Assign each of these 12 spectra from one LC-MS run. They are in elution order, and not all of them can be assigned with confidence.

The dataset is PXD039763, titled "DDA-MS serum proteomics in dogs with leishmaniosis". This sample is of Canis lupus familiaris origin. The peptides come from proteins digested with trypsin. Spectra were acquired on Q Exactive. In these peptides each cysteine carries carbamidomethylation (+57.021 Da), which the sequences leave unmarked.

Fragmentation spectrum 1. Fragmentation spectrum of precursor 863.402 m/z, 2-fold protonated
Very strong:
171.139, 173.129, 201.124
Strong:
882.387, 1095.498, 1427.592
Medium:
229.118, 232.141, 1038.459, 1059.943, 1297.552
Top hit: SLVESDGGVTEQYEGR
Certainty: high, 90%
Peaks accounted for:
y2: 232.141
y7: 882.387
y9: 1038.459
y10: 1095.498
y12: 1297.552
b2: 201.124
a2: 173.129
internal-VE: 229.118

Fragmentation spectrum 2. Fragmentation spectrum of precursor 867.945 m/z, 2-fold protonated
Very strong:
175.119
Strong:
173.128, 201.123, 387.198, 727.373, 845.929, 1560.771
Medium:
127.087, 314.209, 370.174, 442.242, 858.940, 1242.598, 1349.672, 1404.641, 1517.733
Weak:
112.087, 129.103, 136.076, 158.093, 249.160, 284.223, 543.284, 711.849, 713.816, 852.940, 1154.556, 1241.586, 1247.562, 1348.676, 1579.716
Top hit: TVIYSSSNRPSGVPDR
Certainty: high, 90%
Peaks accounted for:
y1: 175.119
y3: 387.198
y5: 543.284
y7: 727.373
y8²⁺: 442.242
b2: 201.123
b3: 314.209
b13: 1348.676
b15: 1560.771
y1-NH3: 158.093
y3-NH3: 370.174
y11-NH3: 1154.556
y12-NH3: 1241.586
y13-NH3: 1404.641
y14-NH3: 1517.733
a2: 173.128
prec-H2O²⁺: 858.940
immonium R-NH3: 112.087
immonium Y: 136.076
b13 M+1: 1349.672

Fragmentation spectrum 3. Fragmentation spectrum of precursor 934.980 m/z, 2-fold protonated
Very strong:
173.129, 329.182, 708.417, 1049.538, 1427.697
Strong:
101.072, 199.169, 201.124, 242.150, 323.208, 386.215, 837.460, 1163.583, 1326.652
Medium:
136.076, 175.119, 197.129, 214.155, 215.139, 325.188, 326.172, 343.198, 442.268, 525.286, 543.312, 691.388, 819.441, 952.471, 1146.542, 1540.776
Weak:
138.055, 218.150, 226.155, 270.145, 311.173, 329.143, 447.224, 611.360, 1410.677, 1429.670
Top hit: SIQITYNPDEPPKPNR
Certainty: very high, 99%
Peaks accounted for:
y1: 175.119
y3: 386.215
y5: 611.360
y6: 708.417
y7: 837.460
y9: 1049.538
y10: 1163.583
y11: 1326.652
y12: 1427.697
y13: 1540.776
b2: 201.124
b3: 329.182
b4: 442.268
b5: 543.312
y6-NH3: 691.388
y7-H2O: 819.441
y12-NH3: 1410.677
b3-H2O: 311.173
a2: 173.129
internal-IT-H2O: 197.129
internal-IQ-CO: 214.155
internal-IT: 215.139
internal-PK: 226.155
internal-IQ: 242.150
internal-PPK: 323.208
internal-QIT-H2O: 325.188
internal-QIT: 343.198
immonium Q: 101.072
immonium Y: 136.076

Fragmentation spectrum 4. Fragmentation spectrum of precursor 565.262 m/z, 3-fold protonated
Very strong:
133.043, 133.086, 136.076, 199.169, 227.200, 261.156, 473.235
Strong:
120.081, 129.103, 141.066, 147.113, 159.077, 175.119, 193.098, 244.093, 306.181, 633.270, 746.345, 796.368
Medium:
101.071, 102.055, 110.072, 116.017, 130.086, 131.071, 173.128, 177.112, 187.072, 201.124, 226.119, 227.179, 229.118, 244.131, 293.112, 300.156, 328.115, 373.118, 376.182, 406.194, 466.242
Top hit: ADLDQYELLCPDNK
Certainty: very high, 99%
Peaks accounted for:
y1: 147.113
y2: 261.156
y3: 376.182
y4: 473.235
y5: 633.270
y6: 746.345
b2: 187.072
b3: 300.156
y1-H2O: 129.103
y1-NH3: 130.086
y2-NH3: 244.131
a2: 159.077
internal-CPD: 373.118
internal-YEL: 406.194
immonium Q: 101.071
immonium E: 102.055
immonium C(cam): 133.043
immonium Y: 136.076

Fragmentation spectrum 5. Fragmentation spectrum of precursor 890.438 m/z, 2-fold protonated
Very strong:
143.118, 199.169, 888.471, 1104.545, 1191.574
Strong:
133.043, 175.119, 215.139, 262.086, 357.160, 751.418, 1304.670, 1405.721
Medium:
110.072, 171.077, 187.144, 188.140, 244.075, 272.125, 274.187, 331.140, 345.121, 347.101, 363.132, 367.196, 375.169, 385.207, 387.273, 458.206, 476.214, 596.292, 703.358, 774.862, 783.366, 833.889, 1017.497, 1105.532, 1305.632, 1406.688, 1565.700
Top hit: LTCTLSSEHSNYIVR
Certainty: very high, 99%
Peaks accounted for:
y1: 175.119
y2: 274.187
y3: 387.273
y6: 751.418
y7: 888.471
y8: 1017.497
y9: 1104.545
y10: 1191.574
y10²⁺: 596.292
y11: 1304.670
y12: 1405.721
y12²⁺: 703.358
y13²⁺: 783.366
y14²⁺: 833.889
b2: 215.139
b3: 375.169
b4: 476.214
y13-NH3²⁺: 774.862
b3-H2O: 357.160
b4-H2O: 458.206
a2: 187.144
internal-TC-H2O: 244.075
internal-TC: 262.086
internal-TCT-H2O: 345.121
internal-TCT: 363.132
immonium H: 110.072
immonium C(cam): 133.043

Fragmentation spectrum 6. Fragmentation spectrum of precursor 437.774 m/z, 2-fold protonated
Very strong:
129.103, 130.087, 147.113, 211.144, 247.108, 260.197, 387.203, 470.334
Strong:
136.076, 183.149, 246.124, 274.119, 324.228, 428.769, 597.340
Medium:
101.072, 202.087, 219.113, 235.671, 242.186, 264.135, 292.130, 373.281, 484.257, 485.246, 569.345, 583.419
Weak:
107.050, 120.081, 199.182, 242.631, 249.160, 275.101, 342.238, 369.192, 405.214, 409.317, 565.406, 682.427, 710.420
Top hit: QYLPLLK
Certainty: very high, 99%
Peaks accounted for:
y1: 147.113
y2: 260.197
y3: 373.281
y4: 470.334
y4²⁺: 235.671
y5: 583.419
b2: 292.130
b3: 405.214
y1-H2O: 129.103
y1-NH3: 130.087
y2-H2O: 242.186
b2-H2O: 274.119
b2-NH3: 275.101
b3-H2O: 387.203
b4-H2O: 484.257
b5-H2O: 597.340
b6-H2O: 710.420
a1: 101.072
a2: 264.135
prec-H2O²⁺: 428.769
internal-LP-CO: 183.149
internal-LP: 211.144
internal-LPL: 324.228
immonium Y: 136.076

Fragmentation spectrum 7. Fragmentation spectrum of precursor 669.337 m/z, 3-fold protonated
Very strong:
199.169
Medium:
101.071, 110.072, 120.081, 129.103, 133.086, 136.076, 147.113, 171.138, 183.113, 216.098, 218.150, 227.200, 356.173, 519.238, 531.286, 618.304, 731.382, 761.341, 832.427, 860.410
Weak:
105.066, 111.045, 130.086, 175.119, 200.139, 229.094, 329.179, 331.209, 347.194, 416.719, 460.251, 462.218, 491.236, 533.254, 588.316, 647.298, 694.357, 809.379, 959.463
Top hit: FAHYVITSQVVNNADEAK
Certainty: very high, 99%
Peaks accounted for:
y1: 147.113
y2: 218.150
y3: 347.194
y4: 462.218
y5: 533.254
y6: 647.298
y7: 761.341
y8: 860.410
y9: 959.463
b3: 356.173
b4: 519.238
b5: 618.304
b6: 731.382
b7: 832.427
b7²⁺: 416.719
y1-H2O: 129.103
y1-NH3: 130.086
y2-H2O: 200.139
y3-H2O: 329.179
a4: 491.236
immonium Q: 101.071
immonium H: 110.072
immonium F: 120.081
immonium Y: 136.076

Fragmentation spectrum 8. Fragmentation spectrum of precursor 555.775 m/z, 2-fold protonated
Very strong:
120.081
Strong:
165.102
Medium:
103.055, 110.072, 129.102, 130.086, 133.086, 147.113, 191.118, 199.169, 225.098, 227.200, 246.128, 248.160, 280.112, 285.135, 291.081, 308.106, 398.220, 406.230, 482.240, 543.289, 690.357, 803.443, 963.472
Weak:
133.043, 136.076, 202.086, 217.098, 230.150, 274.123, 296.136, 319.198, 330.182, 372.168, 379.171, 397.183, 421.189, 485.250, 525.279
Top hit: FCLFHSATK
Certainty: very high, 99%
Peaks accounted for:
y1: 147.113
y2: 248.160
y3: 319.198
y4: 406.230
y5: 543.289
y6: 690.357
y7: 803.443
y8: 963.472
y8²⁺: 482.240
b2: 308.106
b3: 421.189
y1-H2O: 129.102
y1-NH3: 130.086
y2-H2O: 230.150
y5-H2O: 525.279
a2: 280.112
internal-HS: 225.098
internal-CL-CO: 246.128
internal-CL: 274.123
internal-FH: 285.135
internal-HSA: 296.136
internal-FHS: 372.168
internal-HSAT: 397.183
internal-LFH: 398.220
internal-LFHS: 485.250
immonium H: 110.072
immonium F: 120.081
immonium C(cam): 133.043

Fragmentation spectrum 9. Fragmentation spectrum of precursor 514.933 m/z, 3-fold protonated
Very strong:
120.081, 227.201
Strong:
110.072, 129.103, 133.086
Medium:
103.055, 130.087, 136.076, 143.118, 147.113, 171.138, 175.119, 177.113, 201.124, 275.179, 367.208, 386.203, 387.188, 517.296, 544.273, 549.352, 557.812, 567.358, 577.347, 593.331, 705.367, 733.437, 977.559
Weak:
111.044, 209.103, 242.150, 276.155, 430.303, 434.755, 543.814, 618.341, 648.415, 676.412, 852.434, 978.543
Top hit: DKVNSFFSTLQEK
Certainty: very high, 99%
Peaks accounted for:
y1: 147.113
y2: 276.155
y4: 517.296
y5: 618.341
y6: 705.367
y7: 852.434
b5: 544.273
y1-H2O: 129.103
y1-NH3: 130.087
y3-H2O: 386.203
y3-NH3: 387.188
immonium F: 120.081

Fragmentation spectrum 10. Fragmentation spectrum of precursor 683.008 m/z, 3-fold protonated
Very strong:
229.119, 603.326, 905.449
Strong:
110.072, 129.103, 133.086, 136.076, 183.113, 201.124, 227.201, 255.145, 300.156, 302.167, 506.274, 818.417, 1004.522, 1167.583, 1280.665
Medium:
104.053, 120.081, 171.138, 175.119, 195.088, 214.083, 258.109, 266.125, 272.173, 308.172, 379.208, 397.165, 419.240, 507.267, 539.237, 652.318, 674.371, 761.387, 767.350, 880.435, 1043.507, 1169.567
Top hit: TTGGTPVDSNLVTYELHSR
Certainty: low, 60%
Could also be: something unlisted - low, 40%
Peaks accounted for:
y1: 175.119
y7: 905.449
y8: 1004.522
b11: 1043.507
immonium H: 110.072
immonium Y: 136.076

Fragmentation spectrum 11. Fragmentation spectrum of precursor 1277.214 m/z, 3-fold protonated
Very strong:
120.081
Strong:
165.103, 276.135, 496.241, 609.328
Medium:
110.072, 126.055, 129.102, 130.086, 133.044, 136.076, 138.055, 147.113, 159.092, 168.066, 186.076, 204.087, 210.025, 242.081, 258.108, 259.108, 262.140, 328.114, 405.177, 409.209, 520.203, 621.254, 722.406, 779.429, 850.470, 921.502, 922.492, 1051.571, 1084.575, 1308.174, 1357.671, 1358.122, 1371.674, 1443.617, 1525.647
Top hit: FQEDTCYGDAGSAFAVHDQDEDTWYAAGILSFDK
Certainty: high, 90%
Peaks accounted for:
y1: 147.113
y2: 262.140
y3: 409.209
y4: 496.241
y5: 609.328
y6: 722.406
y7: 779.429
y8: 850.470
y9: 921.502
y10: 1084.575
b2: 276.135
b3: 405.177
b4: 520.203
b5: 621.254
y1-H2O: 129.102
y1-NH3: 130.086
b2-NH3: 259.108
internal-QE: 258.108
immonium H: 110.072
immonium F: 120.081
immonium C(cam): 133.044
immonium Y: 136.076
immonium W: 159.092

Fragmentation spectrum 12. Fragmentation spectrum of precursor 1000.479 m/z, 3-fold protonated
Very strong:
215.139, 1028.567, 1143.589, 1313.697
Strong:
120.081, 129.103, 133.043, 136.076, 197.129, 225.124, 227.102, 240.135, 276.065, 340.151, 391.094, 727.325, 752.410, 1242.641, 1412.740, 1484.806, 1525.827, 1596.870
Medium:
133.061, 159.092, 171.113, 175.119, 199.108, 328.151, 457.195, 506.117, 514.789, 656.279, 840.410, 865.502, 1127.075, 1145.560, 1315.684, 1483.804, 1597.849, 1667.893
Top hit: ELDCDDPETEQAALVAVDYINNHVLR
Certainty: high, 90%
Peaks accounted for:
y1: 175.119
y6: 752.410
y7: 865.502
y8: 1028.567
y8²⁺: 514.789
y9: 1143.589
y10: 1242.641
y11: 1313.697
y12: 1412.740
y13: 1525.827
y14: 1596.870
y15: 1667.893
b2-H2O: 225.124
b3-H2O: 340.151
a2: 215.139
internal-VA: 171.113
internal-PE-CO: 199.108
internal-PE: 227.102
internal-DC: 276.065
internal-PET: 328.151
internal-DCDD: 506.117
immonium C(cam): 133.043
immonium Y: 136.076